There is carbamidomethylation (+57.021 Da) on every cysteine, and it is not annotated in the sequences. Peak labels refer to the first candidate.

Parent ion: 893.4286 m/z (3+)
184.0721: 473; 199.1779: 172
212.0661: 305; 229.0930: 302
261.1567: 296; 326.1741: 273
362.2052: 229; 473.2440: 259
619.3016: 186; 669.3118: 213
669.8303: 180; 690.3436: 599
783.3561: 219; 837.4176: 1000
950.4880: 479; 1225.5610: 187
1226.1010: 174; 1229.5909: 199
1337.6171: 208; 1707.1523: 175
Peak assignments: b2-NH3 212.0661 | b2 229.0930 | y2 261.1567 | internal PLD 326.1741 | y3 362.2052 | y4-NH3 473.2440 | y5 619.3016 | y6 690.3436 | b13 2+ 783.3561 | y7 837.4176 | y8 950.4880
Suggested sequence: NNPLDFLKDTEYDYLFAEQTNK 0.90
Modifications: none | Mass error: +3.4 ppm | Bonds covered: 8 of 21 | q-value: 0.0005

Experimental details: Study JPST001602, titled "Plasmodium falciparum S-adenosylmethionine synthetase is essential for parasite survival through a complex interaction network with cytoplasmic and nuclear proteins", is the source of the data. Sample conditions: organism: Plasmodium falciparum; strain: NF54; extract: streptavidin pull-down of biotinylated proteins; method: nanoLC-MS/MS Orbitrap Exploris 480 DDA positive mode. Digestion protease: trypsin. The peptide ions were fragmented by HCD.